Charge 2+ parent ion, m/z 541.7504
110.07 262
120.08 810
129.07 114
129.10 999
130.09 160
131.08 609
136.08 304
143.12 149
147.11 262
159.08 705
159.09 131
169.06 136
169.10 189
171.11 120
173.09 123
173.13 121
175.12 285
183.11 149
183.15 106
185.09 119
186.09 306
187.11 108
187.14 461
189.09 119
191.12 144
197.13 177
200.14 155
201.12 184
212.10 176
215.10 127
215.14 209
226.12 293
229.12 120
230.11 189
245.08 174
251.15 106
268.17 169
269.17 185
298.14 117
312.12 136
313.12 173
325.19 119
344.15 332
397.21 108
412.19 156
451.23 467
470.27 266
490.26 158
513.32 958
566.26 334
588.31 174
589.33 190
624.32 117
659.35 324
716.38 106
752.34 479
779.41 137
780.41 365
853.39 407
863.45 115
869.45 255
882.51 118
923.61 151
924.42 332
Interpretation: SAATWDERF (prob. 0.99)
Modified residues: none
Calculated monoisotopic mass: 1081.4829 Da
Intensity explained: 29%
Backbone bonds with an ion: 5 of 8
Protein: Spectrin beta chain, non-erythrocytic 1 (SPTBN1, Q01082)
Organism: Homo sapiens
Observed mass: 1081.486 Da
Peptide ends: one end was not made by the enzyme
Residues whose order the peaks leave open: S1-A2, E7-F9
Interpreted peaks:
120.08: immonium F
131.08: a2
159.08: b2
159.09: immonium W
212.10: b3-H2O
230.11: b3
451.23: y3
566.26: y4
752.34: y5
853.39: y6
924.42: y7

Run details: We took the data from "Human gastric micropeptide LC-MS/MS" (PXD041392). organism=Homo sapiens. The enzyme used for digestion was trypsin. Run on Orbitrap Fusion Lumos, fragmented with HCD.